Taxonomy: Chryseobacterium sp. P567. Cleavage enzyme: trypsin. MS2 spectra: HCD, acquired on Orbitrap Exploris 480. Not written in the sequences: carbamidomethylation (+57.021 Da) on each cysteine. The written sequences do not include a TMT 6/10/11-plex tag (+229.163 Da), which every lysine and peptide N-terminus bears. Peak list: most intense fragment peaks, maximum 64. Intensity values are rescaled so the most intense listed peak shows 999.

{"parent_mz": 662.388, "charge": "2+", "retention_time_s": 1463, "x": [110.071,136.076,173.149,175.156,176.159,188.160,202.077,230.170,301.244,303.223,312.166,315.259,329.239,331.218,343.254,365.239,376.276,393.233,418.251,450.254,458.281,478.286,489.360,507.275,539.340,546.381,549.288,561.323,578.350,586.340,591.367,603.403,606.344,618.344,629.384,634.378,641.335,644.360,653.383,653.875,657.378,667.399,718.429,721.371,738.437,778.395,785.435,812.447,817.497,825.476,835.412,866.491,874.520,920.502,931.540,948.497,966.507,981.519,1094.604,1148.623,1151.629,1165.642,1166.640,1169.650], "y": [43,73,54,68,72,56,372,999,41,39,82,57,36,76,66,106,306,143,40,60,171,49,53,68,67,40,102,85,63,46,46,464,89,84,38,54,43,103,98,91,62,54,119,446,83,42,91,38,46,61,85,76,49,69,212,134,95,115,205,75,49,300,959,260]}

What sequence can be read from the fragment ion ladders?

Precursor m/z 662.388, charge 2+, neutral mass 1322.761 Da.

y ladder, read from the C-terminal end, beginning with water plus a proton (19.018):
y1 376.276: +357.258 = K(+229.16)
y2 539.340: +163.064 = Y
y3 667.399: +128.059 = Q
y4 738.437: +71.038 = A
y5 866.491: +128.054 = Q
y6 981.519: +115.028 = D
Step from the last y ion to MH+: 342.25 = L/I with the terminal +229.16

Here is the b series, read from the N-terminus and starting from a proton (1.007):
b1 343.254: +342.247 = L/I with the terminal +229.16
b2 458.281: +115.027 = D
b3 586.340: +128.059 = Q
b4 657.378: +71.038 = A
b5 785.435: +128.057 = Q
b6 948.497: +163.062 = Y
Taking water and the last b ion from MH+ leaves 357.26 = K(+229.16)

The match is LDQAQYK (calculated mass 1322.760 Da). Caveat: nothing in these steps tells L from I.

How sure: confident
Annotated peaks: 376.276 = y1 +K, 539.340 = y2 +Y, 667.399 = y3 +Q, 738.437 = y4 +A, 866.491 = y5 +Q, 981.519 = y6 +D, 343.254 = b1 +L, 458.281 = b2 +D, 586.340 = b3 +Q, 657.378 = b4 +A, 785.435 = b5 +Q, 948.497 = b6 +Y, 315.259 = a1, 629.384 = a4, 920.502 = a6, 653.383 = parent-H2O^2, 653.875 = parent-NH3^2, 136.076 = Y immonium, 230.170 = whole tag